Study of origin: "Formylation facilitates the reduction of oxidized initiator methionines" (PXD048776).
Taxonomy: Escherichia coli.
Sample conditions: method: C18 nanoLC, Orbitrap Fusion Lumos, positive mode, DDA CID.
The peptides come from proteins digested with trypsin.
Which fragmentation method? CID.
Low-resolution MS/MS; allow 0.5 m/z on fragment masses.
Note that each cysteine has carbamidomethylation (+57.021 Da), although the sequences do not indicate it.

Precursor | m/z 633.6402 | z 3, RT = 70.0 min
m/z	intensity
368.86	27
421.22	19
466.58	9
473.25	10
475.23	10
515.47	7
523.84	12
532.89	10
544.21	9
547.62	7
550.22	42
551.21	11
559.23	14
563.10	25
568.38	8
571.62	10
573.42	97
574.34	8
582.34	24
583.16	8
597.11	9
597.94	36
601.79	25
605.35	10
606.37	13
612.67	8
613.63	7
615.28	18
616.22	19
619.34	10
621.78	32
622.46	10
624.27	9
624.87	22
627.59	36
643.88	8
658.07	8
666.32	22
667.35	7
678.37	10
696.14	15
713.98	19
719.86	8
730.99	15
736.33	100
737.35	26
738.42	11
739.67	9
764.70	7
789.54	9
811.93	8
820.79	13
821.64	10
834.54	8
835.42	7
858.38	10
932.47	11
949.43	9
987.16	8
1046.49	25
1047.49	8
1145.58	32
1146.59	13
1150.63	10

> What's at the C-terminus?
Arginine (R).

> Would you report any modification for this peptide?
Yes (oxidation on M14).

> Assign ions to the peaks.
421.22 is y3 +VM(+15.99)R, 550.22 is y4 +E, 736.33 is y5 +W, 368.86 is y5++, 949.43 is y7 +NV, 475.23 is y7++, 764.70 is y12++, 820.79 is y13++ +L, 547.62 is y13+++, 532.89 is b9++, 582.34 is b10++ +V, 789.54 is b13++ +WEV, 1046.49 is b9-H2O, 1145.58 is b10-H2O, 573.42 is b10-H2O++, 730.99 is b12-H2O++, 932.47 is b8-H2O or y7-NH3, 627.59 is p-H2O+++, 551.21 is y4 M+1, 737.35 is y5 M+1, 1146.59 is b10-H2O M+1

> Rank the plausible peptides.
EELEQHLANVWEVM(+15.99)R
Estimated confidence: confident, 99%
Other contenders: none

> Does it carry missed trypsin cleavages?
The peptide contains none.